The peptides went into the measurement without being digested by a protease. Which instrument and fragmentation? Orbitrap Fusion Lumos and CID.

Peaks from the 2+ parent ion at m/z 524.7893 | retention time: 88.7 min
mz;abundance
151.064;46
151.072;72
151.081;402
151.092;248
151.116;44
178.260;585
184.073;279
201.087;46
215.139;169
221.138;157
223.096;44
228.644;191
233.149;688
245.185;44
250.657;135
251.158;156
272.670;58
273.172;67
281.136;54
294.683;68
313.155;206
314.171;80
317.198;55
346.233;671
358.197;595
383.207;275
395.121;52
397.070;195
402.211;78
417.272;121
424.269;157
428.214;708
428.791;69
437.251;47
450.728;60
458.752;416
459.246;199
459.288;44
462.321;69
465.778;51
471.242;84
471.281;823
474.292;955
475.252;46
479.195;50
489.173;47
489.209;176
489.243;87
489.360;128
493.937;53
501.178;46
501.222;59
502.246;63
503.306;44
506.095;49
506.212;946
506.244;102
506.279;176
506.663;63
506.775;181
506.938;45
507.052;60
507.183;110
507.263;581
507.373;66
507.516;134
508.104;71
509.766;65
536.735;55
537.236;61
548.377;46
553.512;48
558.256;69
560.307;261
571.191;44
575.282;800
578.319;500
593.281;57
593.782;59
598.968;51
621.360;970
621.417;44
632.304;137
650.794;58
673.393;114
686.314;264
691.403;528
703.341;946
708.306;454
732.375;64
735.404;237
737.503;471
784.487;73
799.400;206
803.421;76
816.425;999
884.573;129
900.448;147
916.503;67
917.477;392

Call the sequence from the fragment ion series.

Since the precursor at m/z 524.7893 has charge 2+, its neutral mass is 1047.564 Da.

The y series goes from the C-terminus, and its starting value is water plus a proton (19.018):
y2 233.149: +214.131 = a gap, perhaps L/I + T
y3 346.233: +113.084 = L/I
y4 417.272: +71.039 = A
y5 474.292: +57.020 = G
y6 621.360: +147.068 = F
y7 735.404: +114.044 = N
MH+ minus the last y ion: 313.17 = an unassigned stretch

The b ladder begins at 1.007 (a proton) and is read from the N-terminus:
b2 201.087: +200.080 = a gap, perhaps A + E, or C + P
b3 314.171: +113.084 = L/I
b4 428.214: +114.043 = N
b5 575.282: +147.068 = F
b6 632.304: +57.022 = G
b7 703.341: +71.037 = A
b8 816.425: +113.084 = L/I
b9 917.477: +101.052 = T
How far from the last b ion to MH+ minus water? 113.08 = L/I

That gives <200.080>LNFGALTL; these steps do not settle the rest. Read L as L or I.

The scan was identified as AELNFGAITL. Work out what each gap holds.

The gap of 200.080 is AE, calculated 200.080.
Total: 1047.560 Da calculated, 1047.564 Da from the precursor.

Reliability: near certain, 99%
Annotation:
233.149 y2 +TL
346.233 y3 +I
417.272 y4 +A
474.292 y5 +G
621.360 y6 +F
735.404 y7 +N
201.087 b2 +AE
314.171 b3 +L
428.214 b4 +N
575.282 b5 +F
632.304 b6 +G
703.341 b7 +A
816.425 b8 +I
917.477 b9 +T
215.139 y2-H2O
558.256 b5-NH3
686.314 b7-NH3
799.400 b8-NH3
900.448 b9-NH3